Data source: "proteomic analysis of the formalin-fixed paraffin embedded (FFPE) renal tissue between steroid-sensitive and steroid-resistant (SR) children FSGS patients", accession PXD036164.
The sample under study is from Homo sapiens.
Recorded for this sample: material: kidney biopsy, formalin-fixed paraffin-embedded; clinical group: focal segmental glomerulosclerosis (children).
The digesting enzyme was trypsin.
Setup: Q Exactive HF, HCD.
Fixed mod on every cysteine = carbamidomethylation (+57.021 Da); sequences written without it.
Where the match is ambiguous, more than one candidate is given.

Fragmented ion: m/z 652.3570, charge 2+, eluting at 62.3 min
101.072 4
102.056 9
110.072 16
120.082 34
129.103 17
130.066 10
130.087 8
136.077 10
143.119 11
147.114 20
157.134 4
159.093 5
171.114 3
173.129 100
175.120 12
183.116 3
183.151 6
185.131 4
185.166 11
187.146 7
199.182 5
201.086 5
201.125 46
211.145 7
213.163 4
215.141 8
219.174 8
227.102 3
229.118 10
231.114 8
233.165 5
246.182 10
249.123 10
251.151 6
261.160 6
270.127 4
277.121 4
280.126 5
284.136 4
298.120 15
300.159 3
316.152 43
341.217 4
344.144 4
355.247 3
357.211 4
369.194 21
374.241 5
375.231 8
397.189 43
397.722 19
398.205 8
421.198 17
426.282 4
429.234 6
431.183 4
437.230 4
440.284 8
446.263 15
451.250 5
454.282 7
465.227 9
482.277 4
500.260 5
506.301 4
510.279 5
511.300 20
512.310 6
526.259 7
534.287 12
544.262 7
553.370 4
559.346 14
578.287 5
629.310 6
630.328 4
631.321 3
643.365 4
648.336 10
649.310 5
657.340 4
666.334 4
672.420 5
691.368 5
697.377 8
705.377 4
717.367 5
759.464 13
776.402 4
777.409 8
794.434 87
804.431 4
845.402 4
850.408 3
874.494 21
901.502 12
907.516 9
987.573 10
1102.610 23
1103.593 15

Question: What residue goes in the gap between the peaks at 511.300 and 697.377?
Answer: The spacing of 186.077 matches tryptophan (W), whose residue mass is 186.079.

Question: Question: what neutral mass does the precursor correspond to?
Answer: Using (m/z − 1.00728) × 2, the mass is 1302.699 Da.

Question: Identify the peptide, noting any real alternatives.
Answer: (-17.03)-QWVIPWHLNK (confidence 0.99)

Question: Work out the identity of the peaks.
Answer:
| m/z | ion |
|---|---|
| 147.11 | y1 +K |
| 261.16 | y2 +N |
| 374.24 | y3 +L |
| 511.30 | y4 +H |
| 697.38 | y5 +W |
| 794.43 | y6 +P |
| 397.72 | y6(2+) |
| 907.52 | y7 +I |
| 298.12 | b2 +(-17.03)-QW |
| 397.19 | b3 +V |
| 510.28 | b4 +I |
| 129.10 | y1-H2O |
| 130.09 | y1-NH3 |
| 357.21 | y3-NH3 |
| 777.41 | y6-NH3 |
| 270.13 | a2 |
| 369.19 | a3 |
| 482.28 | a4 |
| 421.20 | int(PWH) |
| 437.23 | int(WHL) |
| 534.29 | int(IPWH) |
| 101.07 | imm(Q) |
| 110.07 | imm(H) |
| 159.09 | imm(W) |
Another precursor seems to contribute: SLDLDSIIAEVK, charge 2, m/z 651.87; its peaks: b2 201.13, y2 246.18, b3 316.15, b4 429.23, y4 446.26, b5 544.26, y5 559.35, y7 759.46, y8 874.49, y9 987.57, y10 1102.61